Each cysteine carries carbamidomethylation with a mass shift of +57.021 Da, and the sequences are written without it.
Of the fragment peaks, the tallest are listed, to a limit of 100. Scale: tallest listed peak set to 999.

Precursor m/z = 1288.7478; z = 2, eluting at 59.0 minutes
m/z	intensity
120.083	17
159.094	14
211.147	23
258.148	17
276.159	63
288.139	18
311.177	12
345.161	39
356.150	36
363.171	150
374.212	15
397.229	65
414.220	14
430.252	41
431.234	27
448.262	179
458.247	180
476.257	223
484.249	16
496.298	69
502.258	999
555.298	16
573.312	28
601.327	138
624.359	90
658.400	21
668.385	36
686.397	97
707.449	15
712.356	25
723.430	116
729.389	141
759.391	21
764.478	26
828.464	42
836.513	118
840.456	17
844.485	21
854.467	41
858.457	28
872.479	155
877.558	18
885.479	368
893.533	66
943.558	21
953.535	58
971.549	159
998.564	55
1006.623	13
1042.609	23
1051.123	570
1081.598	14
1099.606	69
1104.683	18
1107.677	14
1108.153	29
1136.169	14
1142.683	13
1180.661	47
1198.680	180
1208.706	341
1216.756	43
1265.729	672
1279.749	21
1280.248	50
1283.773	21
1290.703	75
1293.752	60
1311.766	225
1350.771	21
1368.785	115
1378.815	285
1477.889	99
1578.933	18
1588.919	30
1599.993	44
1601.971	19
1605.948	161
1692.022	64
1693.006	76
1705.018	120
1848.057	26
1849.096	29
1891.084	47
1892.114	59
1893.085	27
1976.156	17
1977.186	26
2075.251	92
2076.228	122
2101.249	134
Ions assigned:
120.08	F immonium
159.09	W immonium
211.15	int(IP)
258.15	y2-H2O
276.16	y2
288.14	b3-H2O
345.16	b4-H2O
363.17	b4
397.23	int(PLW)
414.22	int(WVQ)
448.26	a5
458.25	b5-H2O
476.26	b5
496.30	int(PLWV)
555.30	b6-H2O
573.31	b6
624.36	y12-H2O²⁺
658.40	a7
668.39	b7-H2O
686.40	b7
723.43	int(PLWVQV)
844.49	a8
854.47	b8-H2O
872.48	b8
953.54	b9-H2O
971.55	b9
1042.61	y19-NH3²⁺
1051.12	y19²⁺
1081.60	b10-H2O
1099.61	b10
1107.68	y20²⁺
1136.17	y21²⁺
1142.68	b22-NH3²⁺
1180.66	b11-H2O
1198.68	b11
1208.71	y11
1265.73	y12
1279.75	precursor-H2O²⁺
1280.25	precursor-NH3²⁺
1283.77	a12
1293.75	b12-H2O
1311.77	b12
1350.77	b13-H2O
1368.79	b13
1378.82	y13
1477.89	y14
1578.93	b15
1588.92	y15-NH3
1605.95	y15
1692.02	b16
1705.02	y16
1848.06	b18
1891.08	y17
2076.23	b20
2101.25	y19
What it could be:
1. GTFGIPLWVQVLGPLIGVQ[Deamidated]VPKEK - firm, 99%
Molecular formula: C124H198N28O31; Precursor mass error: +1.3 ppm; Cleavages seen: 16 of 23; Species: Homo sapiens; Order not shown by the fragments: G1-F3, P14-L15, G17-V18, Q19-V20, P21-K22, E23-K24

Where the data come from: This one is from Homo sapiens. The enzyme used for digestion was trypsin. The spectra were recorded with HCD fragmentation.